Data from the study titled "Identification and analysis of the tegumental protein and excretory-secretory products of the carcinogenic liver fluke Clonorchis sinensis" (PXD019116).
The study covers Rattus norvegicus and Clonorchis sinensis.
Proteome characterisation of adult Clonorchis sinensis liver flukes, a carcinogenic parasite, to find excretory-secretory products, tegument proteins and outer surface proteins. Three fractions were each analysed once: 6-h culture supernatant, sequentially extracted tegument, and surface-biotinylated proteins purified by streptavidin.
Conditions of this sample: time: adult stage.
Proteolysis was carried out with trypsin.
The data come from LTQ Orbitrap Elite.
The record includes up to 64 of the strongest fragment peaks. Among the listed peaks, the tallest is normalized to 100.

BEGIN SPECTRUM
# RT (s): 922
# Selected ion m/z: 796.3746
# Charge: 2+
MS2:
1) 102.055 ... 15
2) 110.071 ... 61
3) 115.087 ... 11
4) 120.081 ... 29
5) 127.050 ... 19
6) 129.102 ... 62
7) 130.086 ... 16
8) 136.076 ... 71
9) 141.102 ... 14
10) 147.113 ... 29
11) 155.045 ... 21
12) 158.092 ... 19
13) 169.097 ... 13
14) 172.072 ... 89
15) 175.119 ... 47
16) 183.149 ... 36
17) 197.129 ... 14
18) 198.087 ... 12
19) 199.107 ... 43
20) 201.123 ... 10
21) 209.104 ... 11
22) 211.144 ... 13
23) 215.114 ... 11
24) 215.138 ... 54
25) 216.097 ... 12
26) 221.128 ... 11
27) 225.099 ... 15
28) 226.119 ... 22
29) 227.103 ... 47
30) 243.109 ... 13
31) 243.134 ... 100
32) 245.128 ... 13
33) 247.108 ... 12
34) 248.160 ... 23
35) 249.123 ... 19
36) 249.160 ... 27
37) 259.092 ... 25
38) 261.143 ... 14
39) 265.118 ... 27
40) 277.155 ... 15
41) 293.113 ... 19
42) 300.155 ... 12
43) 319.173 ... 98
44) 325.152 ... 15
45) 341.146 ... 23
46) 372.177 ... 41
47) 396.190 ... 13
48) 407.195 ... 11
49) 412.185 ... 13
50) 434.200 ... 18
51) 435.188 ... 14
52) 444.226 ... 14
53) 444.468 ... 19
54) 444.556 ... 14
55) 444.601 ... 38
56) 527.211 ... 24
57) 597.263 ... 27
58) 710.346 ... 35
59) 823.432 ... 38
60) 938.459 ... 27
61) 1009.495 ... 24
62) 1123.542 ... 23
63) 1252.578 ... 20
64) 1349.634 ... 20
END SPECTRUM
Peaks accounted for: {"175.119": "y1", "319.173": "y3", "434.200": "y4", "597.263": "y5", "710.346": "y6", "823.432": "y7", "938.459": "y8", "1009.495": "y9", "1123.542": "y10", "1252.578": "y11", "1349.634": "y12", "172.072": "b2", "243.109": "b3", "158.092": "y1-NH3", "155.045": "b2-NH3", "225.099": "b3-H2O", "215.114": "a3", "300.155": "int. ADI", "341.146": "int. PEN", "412.185": "int. NAPE", "527.211": "int. PENAD", "102.055": "imm(E)", "136.076": "imm(Y)"}
Candidate peptides:
#1 GNAPENADILYDSGR - 0.99
Monoisotopic mass: 1590.7274 Da
Precursor mass error: +4.5 ppm
Share of listed intensity explained: 41%
Bonds covered: 12 of 14
Measured neutral mass: 1590.735 Da